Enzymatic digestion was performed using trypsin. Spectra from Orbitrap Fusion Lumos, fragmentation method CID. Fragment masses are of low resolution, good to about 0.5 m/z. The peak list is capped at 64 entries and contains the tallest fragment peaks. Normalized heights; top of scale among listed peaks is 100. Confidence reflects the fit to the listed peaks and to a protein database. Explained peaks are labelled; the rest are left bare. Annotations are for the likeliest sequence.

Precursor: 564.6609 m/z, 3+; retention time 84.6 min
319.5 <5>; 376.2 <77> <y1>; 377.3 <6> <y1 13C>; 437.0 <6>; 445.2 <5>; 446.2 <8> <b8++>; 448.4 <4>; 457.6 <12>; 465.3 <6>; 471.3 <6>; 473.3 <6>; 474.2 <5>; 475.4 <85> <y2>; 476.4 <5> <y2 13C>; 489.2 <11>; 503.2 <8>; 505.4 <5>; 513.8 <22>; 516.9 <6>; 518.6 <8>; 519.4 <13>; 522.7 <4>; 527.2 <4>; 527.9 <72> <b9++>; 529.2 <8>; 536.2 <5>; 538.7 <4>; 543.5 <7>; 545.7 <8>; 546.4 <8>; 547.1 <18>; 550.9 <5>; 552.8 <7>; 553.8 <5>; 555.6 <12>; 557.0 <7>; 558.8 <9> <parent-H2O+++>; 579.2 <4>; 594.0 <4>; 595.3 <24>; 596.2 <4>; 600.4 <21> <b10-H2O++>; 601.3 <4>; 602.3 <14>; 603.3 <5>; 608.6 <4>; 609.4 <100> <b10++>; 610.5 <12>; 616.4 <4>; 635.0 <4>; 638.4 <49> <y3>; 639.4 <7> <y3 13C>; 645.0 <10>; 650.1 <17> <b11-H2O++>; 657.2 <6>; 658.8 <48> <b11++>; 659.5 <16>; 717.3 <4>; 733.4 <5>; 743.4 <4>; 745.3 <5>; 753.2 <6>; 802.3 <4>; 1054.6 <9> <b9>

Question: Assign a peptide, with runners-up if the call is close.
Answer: {"LTLHGLQQYYVK[TMT6plex]": "confident"}

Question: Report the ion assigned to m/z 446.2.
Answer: The ion at m/z 446.2 is b8++, corresponding to the first 8 residues (LTLHGLQQ), charge 2+.

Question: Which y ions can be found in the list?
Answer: y1, y2 and y3.